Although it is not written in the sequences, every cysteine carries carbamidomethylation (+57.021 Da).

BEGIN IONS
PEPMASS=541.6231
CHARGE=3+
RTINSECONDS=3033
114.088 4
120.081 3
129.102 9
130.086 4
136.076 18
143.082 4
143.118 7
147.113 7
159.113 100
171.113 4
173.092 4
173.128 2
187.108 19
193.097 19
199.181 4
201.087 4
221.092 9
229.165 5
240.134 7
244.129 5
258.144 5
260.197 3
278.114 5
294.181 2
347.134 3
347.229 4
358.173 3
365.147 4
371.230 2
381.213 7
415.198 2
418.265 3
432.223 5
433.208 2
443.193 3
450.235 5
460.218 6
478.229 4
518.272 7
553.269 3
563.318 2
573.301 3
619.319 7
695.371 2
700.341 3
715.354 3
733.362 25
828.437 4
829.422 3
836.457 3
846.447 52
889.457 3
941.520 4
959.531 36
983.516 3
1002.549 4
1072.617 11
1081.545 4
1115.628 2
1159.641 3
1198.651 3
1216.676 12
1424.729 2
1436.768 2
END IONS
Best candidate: SVGYGSLIINTHSFK
Conf.: 99%
Mods: none | Formula: C74H115N19O22 | Calculated mass: 1621.8464 Da | Protein: FAD-binding PCMH-type domain-containing protein (SMACR_06795, A0A8S8ZPL7) | Residues: 240-254 | Stretches of unproven order: S1-V2
Assignments: [(159.113, "a2"), (846.447, "y7"), (959.531, "y8"), (733.362, "y6"), (193.097, "GY-28 internal"), (187.108, "b2"), (136.076, "Y immonium"), (1216.676, "y11"), (1072.617, "y9"), (221.092, "GY internal"), (129.102, "y1-18"), (619.319, "y5"), (147.113, "y1"), (240.134, "GSL-18 internal"), (518.272, "y4"), (381.213, "y3"), (278.114, "GYG internal"), (244.129, "b3"), (258.144, "GSL internal"), (130.086, "y1-17"), (941.520, "y8-18"), (828.437, "y7-18"), (365.147, "GYGS internal"), (1159.641, "y10"), (829.422, "y7-17"), (1198.651, "y11-18"), (120.081, "F immonium"), (715.354, "y6-18"), (294.181, "y2"), (371.230, "GSLI internal")]

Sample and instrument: The sample was prepared from Sordaria macrospora. Recorded for this sample: strain: R19027 (wild type); genotype: wild type; genome: PRJNA391581; material: mycelium; time: 7 days; medium: BMM liquid medium; method: trypsin digestion, pH 8. Digestion of the proteins employed trypsin.